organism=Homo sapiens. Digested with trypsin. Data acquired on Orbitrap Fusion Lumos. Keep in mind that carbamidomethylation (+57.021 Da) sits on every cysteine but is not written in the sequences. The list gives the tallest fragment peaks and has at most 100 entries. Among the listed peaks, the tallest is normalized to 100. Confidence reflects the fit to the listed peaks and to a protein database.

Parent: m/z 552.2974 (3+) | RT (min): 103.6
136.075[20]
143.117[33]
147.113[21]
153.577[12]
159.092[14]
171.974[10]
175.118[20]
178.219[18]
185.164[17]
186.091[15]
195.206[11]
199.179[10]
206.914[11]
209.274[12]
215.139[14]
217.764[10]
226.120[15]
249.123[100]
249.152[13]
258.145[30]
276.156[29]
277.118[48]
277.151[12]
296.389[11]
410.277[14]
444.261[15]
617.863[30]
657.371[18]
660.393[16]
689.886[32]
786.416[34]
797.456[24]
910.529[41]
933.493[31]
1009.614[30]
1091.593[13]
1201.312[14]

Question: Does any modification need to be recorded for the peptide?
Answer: No, there is none to report.

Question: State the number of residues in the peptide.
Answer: Its length is 16 residues.

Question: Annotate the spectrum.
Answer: 147.113 -> y1 +K, 276.156 -> y2 +E, 660.393 -> y6, 797.456 -> y7 +H, 910.529 -> y8 +I, 1009.614 -> y9 +V, 617.863 -> y12 2+ +PGA, 689.886 -> y14 2+ +SG, 277.118 -> b2 +FE, 258.145 -> y2-H2O, 249.123 -> a2, 226.120 -> int. PGA

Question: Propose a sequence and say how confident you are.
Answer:
1. FESGPGAVIHSLLAEK [very high]

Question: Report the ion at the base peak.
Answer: At m/z 249.123: a2, corresponding to the first 2 residues (FE), charge 1+, minus CO.